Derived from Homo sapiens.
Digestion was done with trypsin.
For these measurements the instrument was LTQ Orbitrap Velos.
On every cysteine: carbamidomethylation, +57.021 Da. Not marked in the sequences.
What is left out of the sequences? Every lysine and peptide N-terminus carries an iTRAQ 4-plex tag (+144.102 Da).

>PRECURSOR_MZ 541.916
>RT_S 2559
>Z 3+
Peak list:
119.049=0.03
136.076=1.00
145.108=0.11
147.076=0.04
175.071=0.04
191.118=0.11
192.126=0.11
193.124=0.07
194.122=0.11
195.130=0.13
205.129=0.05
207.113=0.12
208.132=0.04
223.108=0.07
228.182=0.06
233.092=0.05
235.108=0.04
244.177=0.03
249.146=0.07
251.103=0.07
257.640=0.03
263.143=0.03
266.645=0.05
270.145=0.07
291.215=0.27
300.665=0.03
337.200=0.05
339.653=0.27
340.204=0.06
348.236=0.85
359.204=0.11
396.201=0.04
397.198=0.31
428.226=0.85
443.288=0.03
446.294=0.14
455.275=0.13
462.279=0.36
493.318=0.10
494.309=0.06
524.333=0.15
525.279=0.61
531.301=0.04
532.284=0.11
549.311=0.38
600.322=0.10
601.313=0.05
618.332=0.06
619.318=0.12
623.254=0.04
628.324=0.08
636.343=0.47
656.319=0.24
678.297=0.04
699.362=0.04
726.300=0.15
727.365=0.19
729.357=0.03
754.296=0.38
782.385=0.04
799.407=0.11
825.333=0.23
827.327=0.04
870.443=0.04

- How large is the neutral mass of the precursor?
  Applying (m/z − 1.00728) × 3 yields 1622.726 Da.

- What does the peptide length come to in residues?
  Peptide length = 12 residues.

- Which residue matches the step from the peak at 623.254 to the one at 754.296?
  Gap of 131.042 observed, consistent with residue mass 131.040 for methionine (M).

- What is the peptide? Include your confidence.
  VDS(ph)PMAYSSNGK
Reliability: 99%
Not ruled out: nothing close

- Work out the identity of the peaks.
  imm(Y) at 136.076, whole tag at 145.108, internal SS-CO at 147.076, internal SS at 175.071, internal AY-CO at 207.113, internal YS-CO at 223.108, internal YS-H2O at 233.092, internal AY at 235.108, b1 at 244.177, internal YS at 251.103, y4-NH3++ at 266.645, y1 at 291.215, y2 at 348.236, b2 at 359.204, b3-H3PO4 at 428.226, y3 at 462.279, b4-H3PO4 at 525.279, y4-H2O at 531.301, y4-NH3 at 532.284, y4 at 549.311, y5-H2O at 618.332, y5-NH3 at 619.318, b4 at 623.254, y5 at 636.343, b5-H3PO4 at 656.319, a5 at 726.300, b5 at 754.296, y6-NH3 at 782.385, y6 at 799.407, b6 at 825.333, y7 at 870.443

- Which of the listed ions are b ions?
  b1, b2, b4, b5 and b6.

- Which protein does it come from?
  Occludin (OCLN, Q16625), residues 319 to 330.

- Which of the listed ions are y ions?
  y1, y2, y3, y4, y5, y6 and y7.

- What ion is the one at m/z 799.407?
  The peak at m/z 799.407 belongs to y6, i.e. the last 6 residues (YSSNGK), charge 1+.